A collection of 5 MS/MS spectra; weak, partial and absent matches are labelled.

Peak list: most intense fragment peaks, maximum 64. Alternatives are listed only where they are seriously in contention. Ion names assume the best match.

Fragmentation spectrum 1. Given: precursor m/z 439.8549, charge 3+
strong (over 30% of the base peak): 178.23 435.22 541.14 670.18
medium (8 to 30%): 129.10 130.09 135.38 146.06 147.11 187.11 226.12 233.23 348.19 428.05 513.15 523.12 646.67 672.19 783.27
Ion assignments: no assignments
Possible identities: no peptide assigned

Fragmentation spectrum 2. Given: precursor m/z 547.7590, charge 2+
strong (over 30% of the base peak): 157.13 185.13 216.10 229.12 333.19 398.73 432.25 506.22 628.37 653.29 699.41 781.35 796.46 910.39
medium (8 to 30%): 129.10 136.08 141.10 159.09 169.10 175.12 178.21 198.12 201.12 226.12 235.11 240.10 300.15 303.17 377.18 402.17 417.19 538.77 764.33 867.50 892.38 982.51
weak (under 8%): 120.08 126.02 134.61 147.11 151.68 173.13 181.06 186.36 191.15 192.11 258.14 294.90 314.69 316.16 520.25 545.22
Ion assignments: 175.12 [y(1) +R]; 377.18 [y(3) +SD]; 506.22 [y(4) +E]; 653.29 [y(5) +F]; 781.35 [y(6) +Q]; 910.39 [y(7) +E]; 185.13 [b(2) +AL]; 764.33 [y(6)-NH3]; 892.38 [y(7)-H2O]; 157.13 [a(2)]; 120.08 [F immonium]
Possible identities:
#1 ALEQFESDR	near certain

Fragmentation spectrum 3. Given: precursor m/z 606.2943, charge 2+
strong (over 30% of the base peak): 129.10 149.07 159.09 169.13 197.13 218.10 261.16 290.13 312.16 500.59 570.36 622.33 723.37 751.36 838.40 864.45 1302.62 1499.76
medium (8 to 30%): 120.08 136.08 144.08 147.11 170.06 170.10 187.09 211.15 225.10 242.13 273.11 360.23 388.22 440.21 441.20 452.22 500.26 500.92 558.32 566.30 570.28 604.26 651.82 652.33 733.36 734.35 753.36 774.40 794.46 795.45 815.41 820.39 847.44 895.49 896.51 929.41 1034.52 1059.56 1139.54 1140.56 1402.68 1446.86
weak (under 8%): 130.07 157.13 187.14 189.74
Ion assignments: no assignments
Possible identities: no peptide assigned

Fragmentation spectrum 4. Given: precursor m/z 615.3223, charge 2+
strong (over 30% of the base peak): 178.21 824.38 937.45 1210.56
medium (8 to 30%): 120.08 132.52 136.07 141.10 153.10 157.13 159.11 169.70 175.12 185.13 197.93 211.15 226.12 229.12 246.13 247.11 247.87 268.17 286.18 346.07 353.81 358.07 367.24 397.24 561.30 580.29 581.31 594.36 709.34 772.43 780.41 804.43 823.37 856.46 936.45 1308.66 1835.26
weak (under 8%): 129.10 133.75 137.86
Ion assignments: no assignments
Possible identities: no peptide assigned

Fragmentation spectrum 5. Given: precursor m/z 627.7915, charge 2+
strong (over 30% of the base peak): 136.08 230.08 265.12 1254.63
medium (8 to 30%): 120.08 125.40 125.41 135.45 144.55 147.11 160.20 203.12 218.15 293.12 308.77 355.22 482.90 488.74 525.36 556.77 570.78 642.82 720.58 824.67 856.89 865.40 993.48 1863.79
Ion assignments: no assignments
Possible identities: no confident match

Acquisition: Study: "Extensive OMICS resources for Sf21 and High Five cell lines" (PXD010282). The study covers Spodoptera frugiperda and Trichoplusia ni. Digestion: trypsin. Fragment m/z values are singly charged equivalents where a charge could be assigned, and as recorded otherwise.